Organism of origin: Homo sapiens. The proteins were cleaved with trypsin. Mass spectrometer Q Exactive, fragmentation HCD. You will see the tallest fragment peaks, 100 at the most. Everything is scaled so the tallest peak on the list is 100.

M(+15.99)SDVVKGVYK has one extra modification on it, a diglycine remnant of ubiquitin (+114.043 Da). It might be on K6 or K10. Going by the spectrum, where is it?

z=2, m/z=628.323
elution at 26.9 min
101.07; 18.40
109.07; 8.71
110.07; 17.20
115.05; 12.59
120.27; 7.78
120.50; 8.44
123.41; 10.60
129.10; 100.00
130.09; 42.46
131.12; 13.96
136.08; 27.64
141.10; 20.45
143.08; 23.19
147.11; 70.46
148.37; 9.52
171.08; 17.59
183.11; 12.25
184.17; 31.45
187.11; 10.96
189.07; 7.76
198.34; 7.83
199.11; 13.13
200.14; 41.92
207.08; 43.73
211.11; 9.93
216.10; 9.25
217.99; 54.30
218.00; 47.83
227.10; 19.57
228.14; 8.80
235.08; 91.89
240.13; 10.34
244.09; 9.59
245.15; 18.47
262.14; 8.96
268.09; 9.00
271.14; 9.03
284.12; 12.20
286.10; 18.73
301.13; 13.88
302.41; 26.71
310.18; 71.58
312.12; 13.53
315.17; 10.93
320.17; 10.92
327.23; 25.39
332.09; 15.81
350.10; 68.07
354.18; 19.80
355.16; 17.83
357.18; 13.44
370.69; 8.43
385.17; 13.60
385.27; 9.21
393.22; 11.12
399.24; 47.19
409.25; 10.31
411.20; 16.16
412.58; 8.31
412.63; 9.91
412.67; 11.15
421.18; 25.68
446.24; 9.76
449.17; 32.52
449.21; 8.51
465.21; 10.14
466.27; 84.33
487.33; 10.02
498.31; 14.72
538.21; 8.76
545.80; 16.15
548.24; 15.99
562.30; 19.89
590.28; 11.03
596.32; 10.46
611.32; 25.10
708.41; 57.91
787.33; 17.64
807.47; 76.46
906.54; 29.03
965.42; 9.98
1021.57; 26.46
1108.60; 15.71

Agreement with y1 at 147.11, y2 at 310.18 and y4 at 466.27 is found for K6 but not for K10. The modification is assigned to K6: M(+15.99)SDVVK(+114.04)GVYK.

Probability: 99%
Peak identities: {"147.11": "y1", "310.18": "y2", "409.25": "y3", "466.27": "y4", "708.41": "y5", "807.47": "y6", "906.54": "y7", "1021.57": "y8", "1108.60": "y9", "235.08": "b2", "350.10": "b3", "449.17": "b4", "548.24": "b5", "129.10": "y1-H2O", "130.09": "y1-NH3", "545.80": "y9-H2O^2+", "171.08": "b2-CH4SO", "286.10": "b3-CH4SO", "332.09": "b3-H2O", "385.17": "b4-CH4SO", "207.08": "a2", "421.18": "a4", "399.24": "internal VK(+114.04)G", "498.31": "internal VVK(+114.04)G", "562.30": "internal K(+114.04)GVY", "136.08": "imm Y"}